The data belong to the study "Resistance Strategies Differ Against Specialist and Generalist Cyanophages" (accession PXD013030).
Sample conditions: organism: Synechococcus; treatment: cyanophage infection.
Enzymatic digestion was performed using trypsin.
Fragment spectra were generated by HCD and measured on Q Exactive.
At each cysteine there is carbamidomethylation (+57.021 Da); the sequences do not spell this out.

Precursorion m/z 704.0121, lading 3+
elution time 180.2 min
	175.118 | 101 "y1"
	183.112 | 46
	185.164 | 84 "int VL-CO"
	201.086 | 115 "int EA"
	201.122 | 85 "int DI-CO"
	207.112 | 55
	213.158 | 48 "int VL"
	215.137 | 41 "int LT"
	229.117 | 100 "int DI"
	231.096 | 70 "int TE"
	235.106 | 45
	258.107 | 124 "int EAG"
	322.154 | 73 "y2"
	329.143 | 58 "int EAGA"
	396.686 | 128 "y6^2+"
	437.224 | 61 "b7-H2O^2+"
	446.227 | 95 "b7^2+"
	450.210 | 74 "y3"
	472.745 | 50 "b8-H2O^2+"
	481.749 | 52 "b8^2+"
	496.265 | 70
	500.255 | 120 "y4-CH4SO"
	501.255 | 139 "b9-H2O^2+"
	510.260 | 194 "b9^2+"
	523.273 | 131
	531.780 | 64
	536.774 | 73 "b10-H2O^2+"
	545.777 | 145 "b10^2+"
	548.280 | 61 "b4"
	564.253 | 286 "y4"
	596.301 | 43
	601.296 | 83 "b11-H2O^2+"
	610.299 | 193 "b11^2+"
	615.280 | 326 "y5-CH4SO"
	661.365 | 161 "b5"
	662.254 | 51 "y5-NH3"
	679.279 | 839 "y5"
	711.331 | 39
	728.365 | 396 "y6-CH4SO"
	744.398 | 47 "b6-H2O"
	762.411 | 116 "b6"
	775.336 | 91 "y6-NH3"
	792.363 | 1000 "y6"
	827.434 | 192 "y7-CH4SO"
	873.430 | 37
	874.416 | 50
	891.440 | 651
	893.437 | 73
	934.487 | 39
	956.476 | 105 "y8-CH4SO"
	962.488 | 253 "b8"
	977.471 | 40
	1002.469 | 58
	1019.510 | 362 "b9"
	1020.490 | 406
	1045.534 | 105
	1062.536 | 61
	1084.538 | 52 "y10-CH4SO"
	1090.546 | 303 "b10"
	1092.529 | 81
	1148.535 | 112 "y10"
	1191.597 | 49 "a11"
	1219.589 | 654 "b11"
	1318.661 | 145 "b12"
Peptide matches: {"YRDILTEAGAEVLDNQM(ox)R": "99%"}
PTMs: oxidation on M17
Calculated mass: 2109.0161 Da
Error: -0.8 ppm
Matched intensity: 79%
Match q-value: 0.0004
Stretches of unproven order: Y1-I4